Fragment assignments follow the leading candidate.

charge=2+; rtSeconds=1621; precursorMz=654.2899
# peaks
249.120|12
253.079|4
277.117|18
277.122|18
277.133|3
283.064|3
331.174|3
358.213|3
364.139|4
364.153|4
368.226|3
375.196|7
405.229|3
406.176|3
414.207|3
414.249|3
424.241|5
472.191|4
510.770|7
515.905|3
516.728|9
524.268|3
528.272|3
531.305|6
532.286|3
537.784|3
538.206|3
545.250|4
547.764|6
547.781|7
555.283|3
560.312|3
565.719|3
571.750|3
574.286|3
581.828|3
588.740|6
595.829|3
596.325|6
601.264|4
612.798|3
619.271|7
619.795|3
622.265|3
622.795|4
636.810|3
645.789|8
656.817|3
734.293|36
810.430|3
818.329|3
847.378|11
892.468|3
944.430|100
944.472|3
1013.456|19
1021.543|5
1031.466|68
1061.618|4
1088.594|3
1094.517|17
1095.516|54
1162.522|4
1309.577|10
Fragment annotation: 375.196: y3+ | 619.271: y5+ | 734.293: y6+ | 847.378: y7+ | 944.430: y8+ | 1031.466: y9+ | 277.117: b2+ | 364.153: b3+ | 574.286: b5+ | 601.264: y5-H2O+ | 1013.456: y9-H2O+ | 571.750: y10-H2O++ | 249.120: a2+ | 645.789: parent-NH3++
Peptide candidates:
  FESPLDEDEAR (almost certain)
Modified residues: none | Chemical formula: C55H82N14O23 | Monoisotopic mass: 1306.5677 Da | Share of listed intensity explained: 53% | Bonds covered: 6 of 10 | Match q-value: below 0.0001 | Observed mass: 1306.565 Da | Specificity: one end was not made by the enzyme

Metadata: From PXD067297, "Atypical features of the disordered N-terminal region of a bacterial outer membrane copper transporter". Sampled organism(s): Caulobacter vibrioides NA1000. Sample details: strain: NA1000; medium: PYE. Digestion enzyme: trypsin. Instrument = timsTOF Pro.